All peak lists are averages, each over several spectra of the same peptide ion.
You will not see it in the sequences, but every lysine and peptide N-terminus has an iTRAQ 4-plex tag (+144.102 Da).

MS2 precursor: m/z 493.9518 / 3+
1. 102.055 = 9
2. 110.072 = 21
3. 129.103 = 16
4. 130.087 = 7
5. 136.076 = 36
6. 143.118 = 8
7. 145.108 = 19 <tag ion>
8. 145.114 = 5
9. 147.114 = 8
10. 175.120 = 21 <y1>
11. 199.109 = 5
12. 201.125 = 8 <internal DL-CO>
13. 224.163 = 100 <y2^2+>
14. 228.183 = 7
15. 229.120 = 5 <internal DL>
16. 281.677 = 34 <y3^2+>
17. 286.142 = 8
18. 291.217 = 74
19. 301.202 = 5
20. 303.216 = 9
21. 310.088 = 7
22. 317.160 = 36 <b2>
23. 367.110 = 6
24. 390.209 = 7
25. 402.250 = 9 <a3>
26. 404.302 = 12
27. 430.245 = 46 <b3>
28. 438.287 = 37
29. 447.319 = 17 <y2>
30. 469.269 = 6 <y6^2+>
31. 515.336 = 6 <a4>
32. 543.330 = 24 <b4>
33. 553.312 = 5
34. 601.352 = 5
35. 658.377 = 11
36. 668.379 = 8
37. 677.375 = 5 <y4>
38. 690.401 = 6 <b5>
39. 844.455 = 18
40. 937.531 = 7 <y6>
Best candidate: GDLIFLDDKR - very high
Formula: C61[13C]6H110N16[15N]2O19; Residues the ladder does not order: G1-D2

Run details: The sample material stems from Plasmodium falciparum. Method used for fragmentation: HCD.